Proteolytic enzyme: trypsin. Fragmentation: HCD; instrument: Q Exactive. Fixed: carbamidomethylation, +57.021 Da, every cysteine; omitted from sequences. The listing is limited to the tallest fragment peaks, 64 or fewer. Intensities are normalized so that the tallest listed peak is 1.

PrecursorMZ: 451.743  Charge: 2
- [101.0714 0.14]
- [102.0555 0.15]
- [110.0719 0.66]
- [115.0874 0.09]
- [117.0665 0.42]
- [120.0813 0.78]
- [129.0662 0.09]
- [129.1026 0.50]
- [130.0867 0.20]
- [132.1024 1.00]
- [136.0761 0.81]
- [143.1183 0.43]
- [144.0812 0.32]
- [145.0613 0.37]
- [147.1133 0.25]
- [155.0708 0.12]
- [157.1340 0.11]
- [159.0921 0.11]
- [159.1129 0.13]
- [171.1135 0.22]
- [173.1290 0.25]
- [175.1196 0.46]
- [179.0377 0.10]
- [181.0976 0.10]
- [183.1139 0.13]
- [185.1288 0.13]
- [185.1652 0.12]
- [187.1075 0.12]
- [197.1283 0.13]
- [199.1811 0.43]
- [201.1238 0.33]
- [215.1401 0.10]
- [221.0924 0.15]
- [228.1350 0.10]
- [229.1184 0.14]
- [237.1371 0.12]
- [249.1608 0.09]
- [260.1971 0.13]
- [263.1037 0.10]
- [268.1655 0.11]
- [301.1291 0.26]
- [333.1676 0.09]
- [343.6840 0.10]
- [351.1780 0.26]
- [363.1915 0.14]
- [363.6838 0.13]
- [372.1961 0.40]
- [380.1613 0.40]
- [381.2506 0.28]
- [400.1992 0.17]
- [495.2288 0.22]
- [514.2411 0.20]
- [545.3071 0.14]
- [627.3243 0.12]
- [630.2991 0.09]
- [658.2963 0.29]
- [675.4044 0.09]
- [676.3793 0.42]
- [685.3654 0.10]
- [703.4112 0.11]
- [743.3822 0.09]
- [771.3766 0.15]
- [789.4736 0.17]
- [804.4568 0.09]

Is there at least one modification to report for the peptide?
No modification to report.

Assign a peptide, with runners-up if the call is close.
GSNVHYLL
ID confidence: strong, 95%
Other contenders: none

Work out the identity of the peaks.
| m/z | ion |
|---|---|
| 110.0719 | imm(H) |
| 117.0665 | a2 |
| 132.1024 | y1 |
| 136.0761 | imm(Y) |
| 145.0613 | b2 |
| 351.1780 | internal-NVH |
| 400.1992 | internal-VHY |
| 495.2288 | b5 |
| 514.2411 | internal-NVHY |
| 545.3071 | y4 |
| 630.2991 | a6 |
| 658.2963 | b6 |
| 743.3822 | a7 |
| 771.3766 | b7 |

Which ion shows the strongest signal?
m/z: 132.1024 | Ion: y1 | Description: the last residue (L), charge 1+